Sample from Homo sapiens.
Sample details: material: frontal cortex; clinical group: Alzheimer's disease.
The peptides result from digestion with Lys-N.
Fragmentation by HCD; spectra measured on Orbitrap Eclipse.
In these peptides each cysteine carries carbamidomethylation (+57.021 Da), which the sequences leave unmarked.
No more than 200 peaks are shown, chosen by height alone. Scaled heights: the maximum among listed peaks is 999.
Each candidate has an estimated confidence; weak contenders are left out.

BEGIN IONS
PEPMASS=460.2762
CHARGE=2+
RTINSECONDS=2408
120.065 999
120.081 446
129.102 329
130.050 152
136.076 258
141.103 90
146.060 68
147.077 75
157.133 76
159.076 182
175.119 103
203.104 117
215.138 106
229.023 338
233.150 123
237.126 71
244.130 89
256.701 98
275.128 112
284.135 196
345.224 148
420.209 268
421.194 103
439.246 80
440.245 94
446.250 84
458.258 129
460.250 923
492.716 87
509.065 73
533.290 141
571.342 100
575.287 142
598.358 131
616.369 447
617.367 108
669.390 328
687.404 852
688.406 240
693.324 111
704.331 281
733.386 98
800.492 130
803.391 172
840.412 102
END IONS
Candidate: KTTLTAAIT
Probability correct: 90%
Lower-ranked matches: none
Molecular formula: C40H74N10O14
Error: -0.8 ppm
Backbone bonds with an ion: 3 of 8
Organism: Homo sapiens
Residues the ladder does not order: K1-A6
Annotation:
| m/z | ion |
|---|---|
| 120.065 | y1 +T |
| 233.150 | y2 +I |
| 616.369 | b6 |
| 687.404 | b7 +A |
| 800.492 | b8 +I |
| 215.138 | y2-H2O |
| 458.258 | y5-H2O |
| 571.342 | y6-H2O |
| 598.358 | b6-H2O |
| 669.390 | b7-H2O |
| 203.104 | internal TT |
| 244.130 | internal TAA |
| 617.367 | b6 M+1 |
| 688.406 | b7 M+1 |